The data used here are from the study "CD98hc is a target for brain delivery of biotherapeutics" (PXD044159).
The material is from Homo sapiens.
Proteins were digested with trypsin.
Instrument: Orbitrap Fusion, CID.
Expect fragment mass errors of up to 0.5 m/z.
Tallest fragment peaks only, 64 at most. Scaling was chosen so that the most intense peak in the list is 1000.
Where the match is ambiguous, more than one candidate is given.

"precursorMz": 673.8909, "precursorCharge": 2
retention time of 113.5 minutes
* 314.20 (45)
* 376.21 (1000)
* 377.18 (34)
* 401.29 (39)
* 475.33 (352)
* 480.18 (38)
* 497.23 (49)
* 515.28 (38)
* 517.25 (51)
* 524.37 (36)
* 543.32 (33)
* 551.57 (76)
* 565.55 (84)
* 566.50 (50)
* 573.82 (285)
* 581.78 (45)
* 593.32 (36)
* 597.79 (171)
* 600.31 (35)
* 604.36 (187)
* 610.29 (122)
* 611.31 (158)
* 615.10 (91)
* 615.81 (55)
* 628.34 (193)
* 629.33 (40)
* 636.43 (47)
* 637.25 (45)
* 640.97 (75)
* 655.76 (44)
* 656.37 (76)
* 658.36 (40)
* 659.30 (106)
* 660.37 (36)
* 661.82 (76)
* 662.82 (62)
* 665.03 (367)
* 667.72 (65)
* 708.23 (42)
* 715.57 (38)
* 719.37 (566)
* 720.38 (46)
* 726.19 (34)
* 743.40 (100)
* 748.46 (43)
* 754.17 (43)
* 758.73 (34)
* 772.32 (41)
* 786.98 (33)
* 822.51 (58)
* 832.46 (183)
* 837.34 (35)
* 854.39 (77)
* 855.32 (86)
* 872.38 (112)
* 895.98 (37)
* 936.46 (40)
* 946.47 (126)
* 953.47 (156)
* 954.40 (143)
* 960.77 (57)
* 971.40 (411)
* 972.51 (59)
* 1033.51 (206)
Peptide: SLLSNLDEVK[TMT6plex] (confident, 99%)
Mods: a TMT 6/10/11-plex tag on K10
Molecular formula: C56[13C]4H104N13[15N]O20
Error: +1.2 ppm
Intensity explained: 71%
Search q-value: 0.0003
Source protein: Programmed cell death 6-interacting protein (PDCD6IP, Q8WUM4)
Organism: Homo sapiens
Precursor neutral mass: 1345.767 Da
Peak labels:
* 314.20 (45) b3
* 376.21 (1000) y1
* 377.18 (34) y1 M+1
* 401.29 (39) b4
* 475.33 (352) y2
* 480.18 (38) unknown
* 497.23 (49) b5-H2O
* 515.28 (38) b5
* 517.25 (51) y7(2+)
* 524.37 (36) unknown
* 543.32 (33) unknown
* 551.57 (76) unknown
* 565.55 (84) unknown
* 566.50 (50) unknown
* 573.82 (285) y8(2+)
* 581.78 (45) unknown
* 593.32 (36) unknown
* 597.79 (171) unknown
* 600.31 (35) a6
* 604.36 (187) y3
* 610.29 (122) b6-H2O
* 611.31 (158) b6-NH3
* 615.10 (91) unknown
* 615.81 (55) unknown
* 628.34 (193) b6
* 629.33 (40) b6 M+1
* 636.43 (47) unknown
* 637.25 (45) unknown
* 640.97 (75) unknown
* 655.76 (44) unknown
* 656.37 (76) unknown
* 658.36 (40) unknown
* 659.30 (106) unknown
* 660.37 (36) unknown
* 661.82 (76) unknown
* 662.82 (62) unknown
* 665.03 (367) parent-H2O(2+)
* 667.72 (65) unknown
* 708.23 (42) unknown
* 715.57 (38) unknown
* 719.37 (566) y4
* 720.38 (46) y4 M+1
* 726.19 (34) unknown
* 743.40 (100) b7
* 748.46 (43) unknown
* 754.17 (43) unknown
* 758.73 (34) unknown
* 772.32 (41) unknown
* 786.98 (33) unknown
* 822.51 (58) unknown
* 832.46 (183) y5
* 837.34 (35) unknown
* 854.39 (77) b8-H2O
* 855.32 (86) b8-NH3
* 872.38 (112) b8
* 895.98 (37) unknown
* 936.46 (40) unknown
* 946.47 (126) y6
* 953.47 (156) b9-H2O
* 954.40 (143) unknown
* 960.77 (57) unknown
* 971.40 (411) b9
* 972.51 (59) b9 M+1
* 1033.51 (206) y7